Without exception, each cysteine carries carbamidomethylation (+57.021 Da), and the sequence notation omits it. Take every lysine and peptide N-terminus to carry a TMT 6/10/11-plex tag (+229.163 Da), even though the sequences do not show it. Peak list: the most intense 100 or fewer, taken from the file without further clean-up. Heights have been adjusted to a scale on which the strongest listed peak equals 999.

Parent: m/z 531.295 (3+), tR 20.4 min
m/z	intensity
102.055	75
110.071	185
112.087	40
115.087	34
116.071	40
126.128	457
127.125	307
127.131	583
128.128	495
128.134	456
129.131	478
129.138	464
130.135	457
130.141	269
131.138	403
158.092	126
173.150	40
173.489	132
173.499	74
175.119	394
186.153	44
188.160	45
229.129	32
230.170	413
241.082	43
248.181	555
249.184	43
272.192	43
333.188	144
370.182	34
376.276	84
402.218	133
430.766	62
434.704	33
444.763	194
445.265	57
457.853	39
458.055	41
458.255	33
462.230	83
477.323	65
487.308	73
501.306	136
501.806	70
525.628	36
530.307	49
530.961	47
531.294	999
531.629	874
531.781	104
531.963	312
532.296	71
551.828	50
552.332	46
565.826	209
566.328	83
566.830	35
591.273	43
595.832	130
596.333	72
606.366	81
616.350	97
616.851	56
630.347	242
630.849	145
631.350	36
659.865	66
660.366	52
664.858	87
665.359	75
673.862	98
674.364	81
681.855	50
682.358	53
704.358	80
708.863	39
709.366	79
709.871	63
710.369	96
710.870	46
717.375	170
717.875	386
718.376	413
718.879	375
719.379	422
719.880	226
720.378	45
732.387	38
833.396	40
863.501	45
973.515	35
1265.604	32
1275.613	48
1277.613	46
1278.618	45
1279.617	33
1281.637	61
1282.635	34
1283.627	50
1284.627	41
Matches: {"GDKEIEESAR": 0.99}
Matched intensity: 65%
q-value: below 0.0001
Measured neutral mass: 1590.863 Da
Residues whose order the peaks leave open: G1-D2
Annotated peaks:
102.055	imm E
112.087	imm R-NH3
126.128	tag reporter
127.125	tag reporter
127.131	tag reporter
128.128	tag reporter
128.134	tag reporter
129.131	tag reporter
129.138	tag reporter
130.135	tag reporter
130.141	tag reporter
131.138	tag reporter
158.092	y1-NH3
175.119	y1
229.129	y2-NH3
230.170	tag ion
333.188	y3
402.218	b2
444.763	b4^2
445.265	b4^2 iso1
462.230	y4
501.306	b5^2
501.806	b5^2 iso1
531.294	parent^3
531.629	parent^3 iso1
531.963	parent^3 iso2
532.296	parent^3 iso3
565.826	b6^2
566.328	b6^2 iso1
566.830	b6^2 iso2
591.273	y5
595.832	y8^2
596.333	y8^2 iso1
630.347	b7^2
630.849	b7^2 iso1
631.350	b7^2 iso2
664.858	b8-H2O^2
665.359	b8-H2O^2 iso1
673.862	b8^2
674.364	b8^2 iso1
704.358	y6
833.396	y7

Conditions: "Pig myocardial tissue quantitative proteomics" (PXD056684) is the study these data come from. The sample was sourced from Sus scrofa domesticus. Proteins were digested with trypsin. Peptides were fragmented with HCD and the spectra were recorded on Orbitrap Fusion.